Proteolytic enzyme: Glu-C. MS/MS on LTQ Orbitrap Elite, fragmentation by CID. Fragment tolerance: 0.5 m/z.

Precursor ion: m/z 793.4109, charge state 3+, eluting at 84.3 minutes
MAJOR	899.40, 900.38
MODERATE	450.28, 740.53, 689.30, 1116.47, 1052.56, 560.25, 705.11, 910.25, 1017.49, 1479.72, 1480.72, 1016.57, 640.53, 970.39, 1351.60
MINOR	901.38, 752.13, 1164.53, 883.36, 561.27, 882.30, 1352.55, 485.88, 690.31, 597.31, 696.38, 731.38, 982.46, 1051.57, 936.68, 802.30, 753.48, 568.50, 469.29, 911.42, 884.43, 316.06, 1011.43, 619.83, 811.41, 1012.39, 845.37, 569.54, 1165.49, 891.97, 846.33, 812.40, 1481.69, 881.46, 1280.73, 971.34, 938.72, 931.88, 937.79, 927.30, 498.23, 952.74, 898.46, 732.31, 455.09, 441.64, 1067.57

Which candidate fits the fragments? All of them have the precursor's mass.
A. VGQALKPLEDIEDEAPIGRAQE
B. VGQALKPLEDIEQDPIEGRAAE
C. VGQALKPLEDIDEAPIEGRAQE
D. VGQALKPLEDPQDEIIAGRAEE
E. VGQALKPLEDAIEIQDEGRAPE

C - VGQALKPLEDIDEAPIEGRAQE.

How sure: firm, 99%
Annotated peaks: {"450.28": "y8++", "469.29": "b5", "485.88": "y9++", "560.25": "y5", "561.27": "y5 isotope", "597.31": "b6", "640.53": "b12++", "689.30": "y6", "690.31": "y6 isotope", "705.11": "b13++", "731.38": "b14-H2O++", "740.53": "b14++", "802.30": "y7", "845.37": "b16++", "881.46": "y8-H2O", "899.40": "y8", "900.38": "y8 isotope", "910.25": "b17++", "970.39": "y9", "971.34": "y9 isotope", "1016.57": "b19++", "1051.57": "b10", "1116.47": "b21++", "1164.53": "b11", "1165.49": "b11 isotope", "1479.72": "b14", "1480.72": "b14 isotope"}